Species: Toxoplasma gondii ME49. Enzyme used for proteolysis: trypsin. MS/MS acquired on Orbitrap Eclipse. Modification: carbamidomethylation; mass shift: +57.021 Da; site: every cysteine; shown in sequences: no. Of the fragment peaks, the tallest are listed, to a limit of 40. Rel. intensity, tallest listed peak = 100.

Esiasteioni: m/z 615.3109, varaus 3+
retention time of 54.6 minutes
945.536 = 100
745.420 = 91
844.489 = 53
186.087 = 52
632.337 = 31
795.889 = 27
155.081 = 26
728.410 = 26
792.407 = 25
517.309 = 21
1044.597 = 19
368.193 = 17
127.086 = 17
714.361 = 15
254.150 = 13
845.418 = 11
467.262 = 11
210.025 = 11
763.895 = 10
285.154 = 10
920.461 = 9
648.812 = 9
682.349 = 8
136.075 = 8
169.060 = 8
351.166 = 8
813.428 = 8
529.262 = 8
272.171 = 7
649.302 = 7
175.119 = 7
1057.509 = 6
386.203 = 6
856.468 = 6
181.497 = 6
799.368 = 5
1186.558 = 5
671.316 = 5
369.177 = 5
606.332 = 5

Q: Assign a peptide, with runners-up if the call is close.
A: GPVYLQEHQPM(ox)YLPR
How sure: firm
Next best: none found

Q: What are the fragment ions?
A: [(127.09, "a2"), (136.08, "Imm-Y"), (155.08, "b2"), (175.12, "y1"), (254.15, "b3"), (272.17, "y2"), (529.26, "y8²⁺"), (648.81, "b11²⁺"), (649.30, "y10-NH3²⁺"), (714.36, "y11²⁺"), (728.41, "y6-CH4SO"), (792.41, "y6"), (795.89, "y12²⁺"), (813.43, "y13-CH4SO²⁺"), (845.42, "y13²⁺"), (856.47, "y7-CH4SO"), (920.46, "y7"), (1057.51, "y8"), (1186.56, "y9")]